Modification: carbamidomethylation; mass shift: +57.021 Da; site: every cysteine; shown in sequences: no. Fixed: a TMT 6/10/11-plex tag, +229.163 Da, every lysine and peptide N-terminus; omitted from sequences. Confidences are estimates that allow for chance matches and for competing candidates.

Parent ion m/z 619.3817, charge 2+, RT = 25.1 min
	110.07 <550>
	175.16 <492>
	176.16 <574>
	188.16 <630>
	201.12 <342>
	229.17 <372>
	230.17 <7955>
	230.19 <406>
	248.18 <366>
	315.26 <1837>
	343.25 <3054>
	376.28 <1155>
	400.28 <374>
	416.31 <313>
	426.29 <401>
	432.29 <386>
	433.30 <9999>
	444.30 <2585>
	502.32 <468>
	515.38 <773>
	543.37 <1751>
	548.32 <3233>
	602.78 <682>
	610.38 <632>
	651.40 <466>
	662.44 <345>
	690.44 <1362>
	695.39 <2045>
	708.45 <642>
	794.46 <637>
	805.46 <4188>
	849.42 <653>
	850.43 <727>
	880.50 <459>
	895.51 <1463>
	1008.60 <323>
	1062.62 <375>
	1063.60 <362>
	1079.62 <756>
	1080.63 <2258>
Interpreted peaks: y(1) +K 376.28; y(2) +G 433.30; y(3) +N(deam) 548.32; y(4) +F 695.39; y(5) +V 794.46; y(6) +T 895.51; b(1) +L 343.25; b(2) +T 444.30; b(3) +V 543.37; b(4) +F 690.44; b(5) +N(deam) 805.46; b(2)-H2O 426.29; a(1) 315.26; a(2) 416.31; a(3) 515.38; a(4) 662.44; p-H2O^2 610.38; int TV 201.12; tag ion 230.17
Proposed sequence: LTVFN(deam)GK
Confidence: 0.99
PTMs: deamidation on N5 | Calculated monoisotopic mass: 1236.7484 Da | Intensity explained: 78% | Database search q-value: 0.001 | Observed mass: 1236.749 Da

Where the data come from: The sample comes from Gallus gallus. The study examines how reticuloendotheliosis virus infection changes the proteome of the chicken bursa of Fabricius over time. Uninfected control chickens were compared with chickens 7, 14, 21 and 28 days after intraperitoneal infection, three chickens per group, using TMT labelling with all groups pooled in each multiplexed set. Recorded for this sample: strain: specific-pathogen-free chicken; material: bursa of Fabricius; fraction: 8. The proteins underwent trypsin digestion. Measured on Q Exactive Plus (HCD).